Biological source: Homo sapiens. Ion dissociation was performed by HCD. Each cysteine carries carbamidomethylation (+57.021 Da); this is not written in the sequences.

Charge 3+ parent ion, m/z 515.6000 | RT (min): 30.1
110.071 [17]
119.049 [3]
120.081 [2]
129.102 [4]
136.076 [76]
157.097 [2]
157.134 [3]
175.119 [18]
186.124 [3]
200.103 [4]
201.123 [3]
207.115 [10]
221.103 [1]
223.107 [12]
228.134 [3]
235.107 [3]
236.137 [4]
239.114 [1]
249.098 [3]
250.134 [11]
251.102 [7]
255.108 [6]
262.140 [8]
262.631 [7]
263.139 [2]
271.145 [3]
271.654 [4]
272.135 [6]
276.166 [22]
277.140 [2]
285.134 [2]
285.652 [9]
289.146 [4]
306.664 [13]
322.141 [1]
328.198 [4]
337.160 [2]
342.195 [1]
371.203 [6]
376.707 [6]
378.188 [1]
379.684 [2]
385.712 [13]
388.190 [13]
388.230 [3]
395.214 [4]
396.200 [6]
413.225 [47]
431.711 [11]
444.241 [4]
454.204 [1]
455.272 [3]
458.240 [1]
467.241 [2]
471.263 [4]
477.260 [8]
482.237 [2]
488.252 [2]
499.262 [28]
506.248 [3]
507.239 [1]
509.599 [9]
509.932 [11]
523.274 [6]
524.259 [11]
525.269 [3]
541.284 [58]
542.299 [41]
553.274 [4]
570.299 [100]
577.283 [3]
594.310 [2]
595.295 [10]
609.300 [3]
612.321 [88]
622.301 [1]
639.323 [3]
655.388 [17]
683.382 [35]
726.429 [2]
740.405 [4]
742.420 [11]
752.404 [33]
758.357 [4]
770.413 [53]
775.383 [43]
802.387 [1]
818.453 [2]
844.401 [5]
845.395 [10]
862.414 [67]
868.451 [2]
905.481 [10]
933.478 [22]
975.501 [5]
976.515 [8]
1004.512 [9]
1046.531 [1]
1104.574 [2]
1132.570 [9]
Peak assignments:
175.119 y1+
276.166 y2+
413.225 y3+
207.115 y3++
541.284 y4+
271.145 y4++
612.321 y5+
306.664 y5++
775.383 y6+
862.414 y7+
431.711 y7++
975.501 y8+
488.252 y8++
1046.531 y9+
477.260 y12+++
272.135 b2+
371.203 b3+
499.262 b4+
250.134 b4++
570.299 b5+
285.652 b5++
683.382 b6+
342.195 b6++
770.413 b7+
385.712 b7++
933.478 b8+
467.241 b8++
1004.512 b9+
1132.570 b10+
395.214 y3-H2O+
396.200 y3-NH3+
523.274 y4-H2O+
524.259 y4-NH3+
262.140 y4-H2O++
262.631 y4-NH3++
594.310 y5-H2O+
595.295 y5-NH3+
758.357 y6-NH3+
379.684 y6-NH3++
844.401 y7-H2O+
845.395 y7-NH3+
255.108 b2-NH3+
482.237 b4-NH3+
553.274 b5-NH3+
277.140 b5-NH3++
752.404 b7-H2O+
376.707 b7-H2O++
458.240 b8-H2O++
471.263 a4+
542.299 a5+
655.388 a6+
742.420 a7+
905.481 a8+
976.515 a9+
1104.574 a10+
509.599 parent-H2O+++
200.103 internal QA
201.123 internal LS
221.103 internal HT-H2O
223.107 internal SY-CO
228.134 internal VQ
235.107 internal YA
239.114 internal HT
251.102 internal SY
322.141 internal SYA
337.160 internal AQH
455.272 internal RVQA
110.071 imm. H
136.076 imm. Y
509.932 parent-H2O+++ isotope
Candidate: DRVQALSYAQHTR [99%]
Modifications: none
Chemical formula: C65H105N23O21
Share of listed intensity explained: 92%
Bonds covered: 12 of 12
Source protein: WD repeat and FYVE domain-containing protein 2 (WDFY2, Q96P53)
Species: Homo sapiens
Measured neutral mass: 1543.778 Da
Order not fixed by the main ion series: none